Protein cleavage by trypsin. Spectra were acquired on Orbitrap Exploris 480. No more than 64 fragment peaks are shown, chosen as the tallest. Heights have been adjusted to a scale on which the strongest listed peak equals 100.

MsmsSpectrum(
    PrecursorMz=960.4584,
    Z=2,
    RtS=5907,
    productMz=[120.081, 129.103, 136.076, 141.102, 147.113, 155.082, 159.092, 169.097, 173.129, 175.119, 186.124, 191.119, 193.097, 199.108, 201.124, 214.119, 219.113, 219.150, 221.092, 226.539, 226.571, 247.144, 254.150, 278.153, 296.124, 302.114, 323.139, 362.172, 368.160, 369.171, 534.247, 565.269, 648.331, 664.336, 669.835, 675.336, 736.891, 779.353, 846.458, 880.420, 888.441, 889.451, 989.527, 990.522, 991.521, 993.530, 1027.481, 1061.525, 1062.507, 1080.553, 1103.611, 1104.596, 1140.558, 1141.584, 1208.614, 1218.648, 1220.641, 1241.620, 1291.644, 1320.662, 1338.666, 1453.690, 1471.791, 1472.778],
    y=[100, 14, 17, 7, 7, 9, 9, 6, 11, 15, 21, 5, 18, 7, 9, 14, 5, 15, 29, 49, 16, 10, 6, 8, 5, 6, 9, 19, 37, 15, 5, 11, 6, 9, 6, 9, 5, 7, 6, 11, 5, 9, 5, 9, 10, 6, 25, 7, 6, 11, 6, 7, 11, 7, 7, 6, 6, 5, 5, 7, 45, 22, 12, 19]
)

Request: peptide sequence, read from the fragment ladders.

For the precursor at m/z 960.4584 in charge state 2+, the neutral mass is 1918.902 Da.

y ions, from the C-terminus, starting at water plus a proton (19.018):
y1 147.113: +128.095 = K
y2 278.153: +131.040 = M
y 565.269: +287.116 = a gap (could be T + W, in either order)
y 664.336: +99.067 = V
y 779.353: +115.017 = D
y 880.420: +101.067 = T
y 1027.481: +147.061 = F
y 1140.558: +113.077 = L/I
y 1241.620: +101.062 = T
y 1338.666: +97.046 = P
y 1453.690: +115.024 = D
Going from the last y ion to the whole peptide (MH+): 466.22 = residues not identified by this step

b series, reading in from the N-terminus, initial value a proton (1.007):
b2 221.092: +220.085 = a gap (could be G + Y, in either order)
b3 368.160: +147.068 = F

b 368.160 plus y 1453.690 differs from the neutral mass plus two protons by 99.07 = V

These steps get as far as {220.085}FVDPTLFTDV{287.116}MK, leaving the gaps open. Read L as L or I.

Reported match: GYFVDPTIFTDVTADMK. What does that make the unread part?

- GY: calculated 220.085, observed 220.085
- TAD: calculated 287.112, observed 287.116
The peptide's calculated mass is 1918.902 Da.

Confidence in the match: very strong
Peak assignments:
* 120.08 = F immonium
* 129.10 = y1-H2O
* 136.08 = Y immonium
* 147.11 = y1
* 173.13 = internal VT-CO
* 193.10 = a2
* 199.11 = internal PT
* 201.12 = internal VT
* 219.15 = internal FV-CO
* 221.09 = b2
* 247.14 = internal FV
* 278.15 = y2
* 362.17 = internal FVD
* 368.16 = b3
* 565.27 = y5
* 664.34 = y6
* 669.84 = y12++
* 675.34 = internal PTIFTD
* 779.35 = y7
* 880.42 = y8
* 1027.48 = y9
* 1140.56 = y10
* 1241.62 = y11
* 1320.66 = y12-H2O
* 1338.67 = y12
* 1453.69 = y13